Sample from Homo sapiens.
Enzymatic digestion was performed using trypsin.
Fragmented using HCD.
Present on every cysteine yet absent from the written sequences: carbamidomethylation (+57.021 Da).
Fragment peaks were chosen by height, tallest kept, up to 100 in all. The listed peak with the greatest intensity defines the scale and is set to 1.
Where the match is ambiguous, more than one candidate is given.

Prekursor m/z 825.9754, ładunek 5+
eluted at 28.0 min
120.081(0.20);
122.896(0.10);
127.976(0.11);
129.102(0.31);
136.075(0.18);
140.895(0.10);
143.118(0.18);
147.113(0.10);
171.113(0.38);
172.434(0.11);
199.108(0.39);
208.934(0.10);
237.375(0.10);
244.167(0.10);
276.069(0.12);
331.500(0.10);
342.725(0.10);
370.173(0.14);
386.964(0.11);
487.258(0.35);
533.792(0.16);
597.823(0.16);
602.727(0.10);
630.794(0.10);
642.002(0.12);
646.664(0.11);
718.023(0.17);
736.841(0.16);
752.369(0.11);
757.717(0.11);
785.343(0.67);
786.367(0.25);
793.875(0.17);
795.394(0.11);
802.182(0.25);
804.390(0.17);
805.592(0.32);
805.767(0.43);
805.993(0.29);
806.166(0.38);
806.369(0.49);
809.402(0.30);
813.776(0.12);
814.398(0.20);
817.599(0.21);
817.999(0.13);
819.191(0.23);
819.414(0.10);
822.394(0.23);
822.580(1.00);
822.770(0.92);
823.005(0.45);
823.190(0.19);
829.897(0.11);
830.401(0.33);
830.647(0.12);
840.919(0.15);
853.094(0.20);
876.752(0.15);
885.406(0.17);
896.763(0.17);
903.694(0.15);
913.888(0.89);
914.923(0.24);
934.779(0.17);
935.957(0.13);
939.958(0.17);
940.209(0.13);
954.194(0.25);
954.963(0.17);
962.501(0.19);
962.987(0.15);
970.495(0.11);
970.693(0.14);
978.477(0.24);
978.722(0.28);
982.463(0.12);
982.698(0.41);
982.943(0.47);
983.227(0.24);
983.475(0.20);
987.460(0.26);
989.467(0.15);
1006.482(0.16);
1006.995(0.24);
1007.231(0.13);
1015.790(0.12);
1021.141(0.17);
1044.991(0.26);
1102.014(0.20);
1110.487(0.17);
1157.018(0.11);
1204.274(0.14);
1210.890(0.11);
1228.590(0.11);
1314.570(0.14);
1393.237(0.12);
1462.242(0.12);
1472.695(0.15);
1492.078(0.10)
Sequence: TPNGPNIDKKEEDLEDKNNFGAEPPHQNGECYPNEK isolated at M+1
Estimated confidence: about even
Alternatives: TPNGPNIDKKEEDLEDKN(deam)NFGAEPPHQNGECYPNEK - less likely
Observed mass: 4124.841 Da (M+1 peak)
Fragment matches (best match): 120.081 is imm(F); 129.102 is y(1)-H2O; 136.075 is imm(Y); 147.113 is y(1); 171.113 is a(2); 199.108 is b(2); 370.173 is b(4); 487.258 is y(4); 718.023 is b(19)+++; 785.343 is y(13)++; 840.919 is b(15)++; 913.888 is y(16)++; 1157.018 is y(20)-NH3++